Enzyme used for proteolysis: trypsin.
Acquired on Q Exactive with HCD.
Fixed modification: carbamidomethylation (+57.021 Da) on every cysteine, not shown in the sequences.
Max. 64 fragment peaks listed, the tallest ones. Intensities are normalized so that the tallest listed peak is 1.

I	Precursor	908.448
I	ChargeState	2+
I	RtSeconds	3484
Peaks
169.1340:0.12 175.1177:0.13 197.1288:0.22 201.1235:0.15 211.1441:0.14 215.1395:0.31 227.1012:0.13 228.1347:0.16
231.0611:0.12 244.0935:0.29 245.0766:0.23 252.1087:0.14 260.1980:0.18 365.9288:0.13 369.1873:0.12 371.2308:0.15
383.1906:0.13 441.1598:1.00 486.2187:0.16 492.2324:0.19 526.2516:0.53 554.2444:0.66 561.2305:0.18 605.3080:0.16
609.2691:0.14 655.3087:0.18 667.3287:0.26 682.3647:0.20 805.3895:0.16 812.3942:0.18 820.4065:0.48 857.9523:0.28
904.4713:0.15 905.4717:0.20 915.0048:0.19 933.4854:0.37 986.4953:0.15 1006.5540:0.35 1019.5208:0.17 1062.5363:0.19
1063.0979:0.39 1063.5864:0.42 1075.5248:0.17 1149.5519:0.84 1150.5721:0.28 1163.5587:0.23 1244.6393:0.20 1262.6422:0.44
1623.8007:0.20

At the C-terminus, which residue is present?
Lysine, written K.

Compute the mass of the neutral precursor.
1814.881 Da, from (m/z − 1.00728) × 2.

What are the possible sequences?
[Gln->pyro-Glu]-QVDDILSELSQLSEEK
Conf.: confident
Alternative assignments: none

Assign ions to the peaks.
441.16  b4
492.23  y4
526.25  a5
554.24  b5
605.31  y5
667.33  b6
820.41  y7
933.49  y8
1062.54  y9
1149.55  y10
1244.64  y11-H2O
1262.64  y11

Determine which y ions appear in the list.
y4, y5, y7, y8, y9, y10 and y11.